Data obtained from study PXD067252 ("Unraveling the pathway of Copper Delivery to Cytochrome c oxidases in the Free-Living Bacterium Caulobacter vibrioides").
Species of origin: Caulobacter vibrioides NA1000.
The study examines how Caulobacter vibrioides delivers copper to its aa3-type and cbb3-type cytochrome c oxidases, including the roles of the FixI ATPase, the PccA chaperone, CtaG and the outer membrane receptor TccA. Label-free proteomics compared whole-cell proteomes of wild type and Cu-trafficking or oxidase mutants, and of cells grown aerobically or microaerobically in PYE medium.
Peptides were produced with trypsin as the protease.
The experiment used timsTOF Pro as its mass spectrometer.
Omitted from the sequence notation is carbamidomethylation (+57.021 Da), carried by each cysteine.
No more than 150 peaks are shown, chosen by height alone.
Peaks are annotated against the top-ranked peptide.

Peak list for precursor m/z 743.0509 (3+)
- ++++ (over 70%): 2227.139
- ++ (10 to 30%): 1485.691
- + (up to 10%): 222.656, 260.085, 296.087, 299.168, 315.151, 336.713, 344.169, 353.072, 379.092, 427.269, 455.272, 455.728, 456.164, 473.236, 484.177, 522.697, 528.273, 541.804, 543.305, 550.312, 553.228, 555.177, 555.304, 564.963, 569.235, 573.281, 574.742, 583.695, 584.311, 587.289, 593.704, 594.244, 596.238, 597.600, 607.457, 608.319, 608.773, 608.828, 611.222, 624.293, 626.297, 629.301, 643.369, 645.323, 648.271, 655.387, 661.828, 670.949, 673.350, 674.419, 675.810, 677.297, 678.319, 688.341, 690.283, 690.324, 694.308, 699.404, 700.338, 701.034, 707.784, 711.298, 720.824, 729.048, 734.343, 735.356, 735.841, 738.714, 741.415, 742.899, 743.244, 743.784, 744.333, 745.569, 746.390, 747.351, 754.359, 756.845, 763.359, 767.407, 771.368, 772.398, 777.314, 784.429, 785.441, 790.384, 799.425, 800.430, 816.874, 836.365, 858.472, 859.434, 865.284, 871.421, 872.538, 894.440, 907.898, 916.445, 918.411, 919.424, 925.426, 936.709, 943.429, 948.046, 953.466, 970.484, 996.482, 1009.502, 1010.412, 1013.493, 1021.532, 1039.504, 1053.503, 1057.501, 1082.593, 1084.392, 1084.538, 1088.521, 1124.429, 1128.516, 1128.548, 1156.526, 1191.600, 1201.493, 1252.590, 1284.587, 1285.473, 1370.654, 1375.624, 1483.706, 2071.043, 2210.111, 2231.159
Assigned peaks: [(2227.139, "p+"), (550.312, "y(9)++"), (771.368, "b(7)+"), (629.301, "b(5)+"), (2071.043, "y(18)+"), (541.804, "y(9)-NH3++"), (222.656, "y(3)++"), (996.482, "b(9)-NH3+"), (336.713, "y(5)++"), (1013.493, "b(9)+"), (315.151, "b(5)++"), (784.429, "y(6)-NH3+"), (655.387, "y(5)-NH3+"), (970.484, "b(17)++"), (427.269, "y(3)-NH3+"), (1082.593, "y(9)-NH3+"), (700.338, "b(6)+"), (754.359, "b(7)-NH3+"), (1128.516, "b(10)+")]
ID: RQTQDAALEDNALEIDRLR
Estimated confidence: fairly confident
Chemical formula: C91H155N31O34; Calculated monoisotopic mass: 2226.1353 Da; Protein match: Intermediate filament-like cell shape determinant creS (creS, A0A0H3CD98); Protein's organism: Caulobacter vibrioides; Residues the ladder does not order: Q2-D5, L8-E9, N11-E14, I15-D16, L18-R19